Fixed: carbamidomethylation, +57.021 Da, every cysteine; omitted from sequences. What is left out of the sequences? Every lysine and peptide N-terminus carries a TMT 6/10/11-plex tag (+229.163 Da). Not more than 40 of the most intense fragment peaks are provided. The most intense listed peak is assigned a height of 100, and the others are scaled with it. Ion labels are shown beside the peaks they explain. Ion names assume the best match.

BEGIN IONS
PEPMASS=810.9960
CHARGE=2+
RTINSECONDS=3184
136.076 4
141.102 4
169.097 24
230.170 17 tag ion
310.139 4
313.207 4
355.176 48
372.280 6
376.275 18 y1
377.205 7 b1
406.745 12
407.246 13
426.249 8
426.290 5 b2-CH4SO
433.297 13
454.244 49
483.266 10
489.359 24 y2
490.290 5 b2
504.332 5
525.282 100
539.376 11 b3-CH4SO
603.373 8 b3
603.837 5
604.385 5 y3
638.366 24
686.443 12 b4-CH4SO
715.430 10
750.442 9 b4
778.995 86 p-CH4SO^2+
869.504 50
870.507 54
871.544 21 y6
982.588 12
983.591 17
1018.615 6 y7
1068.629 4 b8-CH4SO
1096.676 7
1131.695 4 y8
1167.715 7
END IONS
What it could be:
1. M[+15.9949]ILFPAVDIK (very likely)
PTMs: oxidation on M1; Molecular formula: C71[13C]8H131N13[15N]2O18S; Monoisotopic mass: 1619.9726 Da; Precursor mass error: +3.0 ppm; Intensity explained: 33%; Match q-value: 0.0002; From protein: 1-(5-phosphoribosyl)-5-[(5-phosphoribosylamino)methylideneamino] imidazole-4-carboxamide isomerase (hisA, A0A6P1ZFK2); Residues: 1-10; Order not shown by the fragments: P5-V7

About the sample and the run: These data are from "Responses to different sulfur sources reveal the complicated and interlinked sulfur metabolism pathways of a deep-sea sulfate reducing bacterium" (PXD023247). The sample was prepared from Oceanidesulfovibrio marinus. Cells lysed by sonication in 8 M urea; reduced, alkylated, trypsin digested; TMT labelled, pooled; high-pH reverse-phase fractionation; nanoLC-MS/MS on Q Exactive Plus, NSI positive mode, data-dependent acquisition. Sample conditions: run type: fraction series; strain: CS1; material: cells. Proteolysis: trypsin. Mass spectrometer Q Exactive Plus, fragmentation HCD.